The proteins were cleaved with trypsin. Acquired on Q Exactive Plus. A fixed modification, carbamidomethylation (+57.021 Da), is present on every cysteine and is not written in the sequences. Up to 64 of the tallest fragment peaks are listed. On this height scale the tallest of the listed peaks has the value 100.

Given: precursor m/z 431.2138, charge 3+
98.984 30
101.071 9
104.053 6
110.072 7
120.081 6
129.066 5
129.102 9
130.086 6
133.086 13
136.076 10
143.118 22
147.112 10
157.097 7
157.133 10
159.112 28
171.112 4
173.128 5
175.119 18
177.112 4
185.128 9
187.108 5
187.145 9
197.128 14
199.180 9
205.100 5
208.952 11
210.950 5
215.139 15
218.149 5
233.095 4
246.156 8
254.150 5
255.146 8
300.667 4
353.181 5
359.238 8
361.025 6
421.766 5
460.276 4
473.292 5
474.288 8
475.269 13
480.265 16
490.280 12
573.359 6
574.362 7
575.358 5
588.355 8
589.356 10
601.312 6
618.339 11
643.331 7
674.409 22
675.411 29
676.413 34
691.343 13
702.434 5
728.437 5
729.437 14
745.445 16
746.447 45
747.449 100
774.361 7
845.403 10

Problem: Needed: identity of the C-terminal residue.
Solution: It is arginine (R).

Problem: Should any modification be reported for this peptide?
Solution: No, none to report.

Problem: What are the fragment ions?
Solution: 175.119: y1, 480.265: y4, 215.139: b2, 197.128: b2-H2O, 136.076: immonium Y, 845.403: y7, 187.145: a2, 246.156: y2, 774.361: y6, 643.331: y5, 110.072: immonium H, 104.053: immonium M

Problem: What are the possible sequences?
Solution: LTTMAMYPHAR
Est. probability: 99%

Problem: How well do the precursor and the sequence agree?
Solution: theoretical_mz=431.2144; error=-1.3 ppm.